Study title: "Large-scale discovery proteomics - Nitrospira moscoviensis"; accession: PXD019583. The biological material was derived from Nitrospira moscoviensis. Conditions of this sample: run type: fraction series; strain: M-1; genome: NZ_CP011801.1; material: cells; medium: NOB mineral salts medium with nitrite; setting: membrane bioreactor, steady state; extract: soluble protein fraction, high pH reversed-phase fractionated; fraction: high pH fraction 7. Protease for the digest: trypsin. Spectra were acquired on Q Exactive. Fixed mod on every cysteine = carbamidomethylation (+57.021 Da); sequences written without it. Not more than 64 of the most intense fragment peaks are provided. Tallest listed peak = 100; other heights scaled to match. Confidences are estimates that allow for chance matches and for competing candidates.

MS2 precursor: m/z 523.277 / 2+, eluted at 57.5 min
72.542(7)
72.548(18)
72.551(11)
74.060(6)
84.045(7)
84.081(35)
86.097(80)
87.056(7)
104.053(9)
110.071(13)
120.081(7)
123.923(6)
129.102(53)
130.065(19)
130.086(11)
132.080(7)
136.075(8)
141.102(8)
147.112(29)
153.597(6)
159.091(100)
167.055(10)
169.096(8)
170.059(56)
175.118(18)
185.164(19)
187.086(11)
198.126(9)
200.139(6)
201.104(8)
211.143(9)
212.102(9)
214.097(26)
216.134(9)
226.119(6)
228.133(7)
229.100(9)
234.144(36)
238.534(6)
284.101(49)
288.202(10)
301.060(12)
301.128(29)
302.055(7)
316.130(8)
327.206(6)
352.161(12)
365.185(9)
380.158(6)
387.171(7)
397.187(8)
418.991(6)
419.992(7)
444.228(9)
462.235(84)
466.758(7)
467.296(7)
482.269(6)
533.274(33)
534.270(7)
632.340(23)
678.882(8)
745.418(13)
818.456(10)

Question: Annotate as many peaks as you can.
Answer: 147.112 [y1], 234.144 [y2], 365.185 [y3], 462.235 [y4], 533.274 [y5], 632.340 [y6], 745.418 [y7], 301.128 [b2], 129.102 [y1-H2O], 130.086 [y1-NH3], 216.134 [y2-H2O], 444.228 [y4-H2O], 284.101 [b2-NH3], 397.187 [b3-NH3], 141.102 [AP-CO internal], 169.096 [AP internal], 200.139 [NL-CO internal], 201.104 [PM-CO internal], 228.133 [NL internal], 229.100 [PM internal], 316.130 [PMS internal], 387.171 [APMS internal], 84.081 [imm. K-NH3], 86.097 [imm. L/I], 87.056 [imm. N], 104.053 [imm. M], 159.091 [imm. W]

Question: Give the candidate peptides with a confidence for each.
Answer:
1. WNLVAPMSK (99%)